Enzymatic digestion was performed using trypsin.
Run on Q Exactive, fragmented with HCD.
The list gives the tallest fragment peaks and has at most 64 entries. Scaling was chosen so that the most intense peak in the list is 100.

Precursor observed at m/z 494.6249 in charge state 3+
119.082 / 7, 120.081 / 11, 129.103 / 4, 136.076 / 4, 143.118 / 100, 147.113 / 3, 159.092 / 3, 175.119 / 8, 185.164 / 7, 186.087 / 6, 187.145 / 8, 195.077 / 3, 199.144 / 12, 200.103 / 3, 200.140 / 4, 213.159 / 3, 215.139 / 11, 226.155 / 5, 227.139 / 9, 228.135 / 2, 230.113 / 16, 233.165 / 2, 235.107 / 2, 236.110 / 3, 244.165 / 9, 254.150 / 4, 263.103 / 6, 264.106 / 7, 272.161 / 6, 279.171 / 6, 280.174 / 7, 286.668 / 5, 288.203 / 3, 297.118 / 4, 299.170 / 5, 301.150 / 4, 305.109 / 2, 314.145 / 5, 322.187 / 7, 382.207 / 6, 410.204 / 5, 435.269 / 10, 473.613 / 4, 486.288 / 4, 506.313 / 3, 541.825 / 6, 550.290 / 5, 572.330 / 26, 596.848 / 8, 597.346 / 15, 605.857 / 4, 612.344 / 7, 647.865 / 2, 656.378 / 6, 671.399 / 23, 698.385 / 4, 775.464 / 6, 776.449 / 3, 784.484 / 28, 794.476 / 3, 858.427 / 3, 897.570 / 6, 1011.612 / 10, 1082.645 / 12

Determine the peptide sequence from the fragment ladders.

For the precursor at m/z 494.6249 in charge state 3+, the neutral mass is 1480.853 Da.

Beginning at water plus a proton (19.018), read the y ions from the C-terminus:
y1 175.119: +156.101 = R
y2 322.187: +147.068 = F
y3 435.269: +113.082 = L/I
y4 572.330: +137.061 = H
y5 671.399: +99.069 = V
y6 784.484: +113.085 = L/I
y7 897.570: +113.086 = L/I
y8 1011.612: +114.042 = N
y9 1082.645: +71.033 = A
Taking the last y ion from MH+ leaves 399.22 = unidentified residues

For the b series, read from the N-terminus and start from a proton (1.007):
b 272.161: +271.154 = unidentified residues
b 698.385: +426.224 = unidentified residues

Joining the ladders at b 272.161 and y 1082.645: 128.06 = Q

These singly charged ions give only part of the sequence: <gap 271.154>QANLLVHLFR. Leu and Ile weigh the same, so both are written L.

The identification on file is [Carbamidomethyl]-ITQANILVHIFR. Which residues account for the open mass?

271.154: [Carbamidomethyl]-IT, 271.153 by calculation
Peptide mass: 1480.851 Da (calculated).

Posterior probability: 0.85
Identified fragments:
120.081  immonium F
143.118  a1
175.119  y1
185.164  int LV-28
186.087  int AN
200.103  int QA
200.140  int NI-28
213.159  int LV
228.135  int NI
230.113  int TQ
244.165  a2
254.150  b2-18
272.161  b2
286.668  y4^2
299.170  int ANI
301.150  int TQA
314.145  int QAN
322.187  y2
382.207  b3-18
435.269  y3
506.313  y8^2
541.825  y9^2
572.330  y4
597.346  y10-17^2
605.857  y10^2
647.865  y11-17^2
656.378  y11^2
671.399  y5
698.385  b6
784.484  y6
897.570  y7
1011.612  y8
1082.645  y9